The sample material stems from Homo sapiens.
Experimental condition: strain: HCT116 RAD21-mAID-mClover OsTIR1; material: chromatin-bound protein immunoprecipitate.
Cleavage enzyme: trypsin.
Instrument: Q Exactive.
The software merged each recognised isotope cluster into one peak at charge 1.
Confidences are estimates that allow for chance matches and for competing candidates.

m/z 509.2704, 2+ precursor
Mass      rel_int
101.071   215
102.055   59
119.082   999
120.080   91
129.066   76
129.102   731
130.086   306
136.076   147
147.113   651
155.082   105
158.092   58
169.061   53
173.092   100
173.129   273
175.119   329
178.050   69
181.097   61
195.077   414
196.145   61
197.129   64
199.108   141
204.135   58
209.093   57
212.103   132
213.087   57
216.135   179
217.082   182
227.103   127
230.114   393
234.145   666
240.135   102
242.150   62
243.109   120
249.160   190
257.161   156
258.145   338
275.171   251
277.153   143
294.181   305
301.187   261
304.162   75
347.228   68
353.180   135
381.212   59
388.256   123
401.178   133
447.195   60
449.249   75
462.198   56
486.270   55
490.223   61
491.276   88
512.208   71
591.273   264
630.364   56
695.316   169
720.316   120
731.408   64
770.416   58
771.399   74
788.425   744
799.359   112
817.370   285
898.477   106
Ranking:
1. TQGTNQIQK | 99%
Mods: none
Chemical formula: C41H72N14O16
Calculated mass: 1016.5251 Da
Share of listed intensity explained: 39%
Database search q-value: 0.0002
Source protein: SURP and G-patch domain-containing protein 2 (SUGP2, Q8IX01)
Order not fixed by the main ion series: T1-Q2, N5-Q6
Assignments: [(788.43, "y7"), (129.10, "y1-H2O"), (147.11, "y1"), (230.11, "b2"), (258.15, "y2-NH3"), (130.09, "y1-NH3"), (275.17, "y2"), (101.07, "immonium Q"), (257.16, "y2-H2O"), (401.18, "int. QGTN"), (212.10, "b2-H2O"), (388.26, "y3"), (898.48, "y8-H2O"), (771.40, "y7-NH3"), (731.41, "y6"), (770.42, "y7-H2O"), (213.09, "b2-NH3"), (630.36, "y5")]